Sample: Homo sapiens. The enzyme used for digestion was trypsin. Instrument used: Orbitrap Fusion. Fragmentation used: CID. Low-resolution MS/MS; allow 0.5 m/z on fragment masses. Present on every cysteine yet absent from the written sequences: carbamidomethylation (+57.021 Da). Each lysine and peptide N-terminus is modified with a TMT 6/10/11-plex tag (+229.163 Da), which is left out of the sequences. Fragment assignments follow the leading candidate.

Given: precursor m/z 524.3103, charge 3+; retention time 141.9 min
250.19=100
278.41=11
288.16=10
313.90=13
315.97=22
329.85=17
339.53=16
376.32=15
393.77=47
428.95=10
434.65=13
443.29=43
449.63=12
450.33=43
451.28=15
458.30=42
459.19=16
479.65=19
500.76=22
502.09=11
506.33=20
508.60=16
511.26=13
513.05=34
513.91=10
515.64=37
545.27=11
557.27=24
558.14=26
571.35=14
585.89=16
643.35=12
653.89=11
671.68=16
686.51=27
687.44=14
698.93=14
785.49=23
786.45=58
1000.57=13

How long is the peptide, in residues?
The peptide has 11 residues.

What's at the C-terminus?
R (arginine).

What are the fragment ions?
  288.16 y2
  458.30 y4
  571.35 y5
  686.51 y6
  785.49 y7
  545.27 b2
  786.45 b4
  443.29 b5 2+
  1000.57 b6
  500.76 b6 2+
  557.27 b7 2+
  585.89 b8 2+
  698.93 b10 2+
  459.19 y4 iso1
  687.44 y6 iso1

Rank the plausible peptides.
{"EWIQVDLGLLR": "confident, 99%"}

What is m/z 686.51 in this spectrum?
The signal at m/z 686.51 corresponds to y6, namely the last 6 residues (DLGLLR), charge 1+.

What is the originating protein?
Neuropilin-1 (NRP1, O14786), residues 324 to 334.

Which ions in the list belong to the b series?
b2, b4, b5, b6, b7, b8 and b10.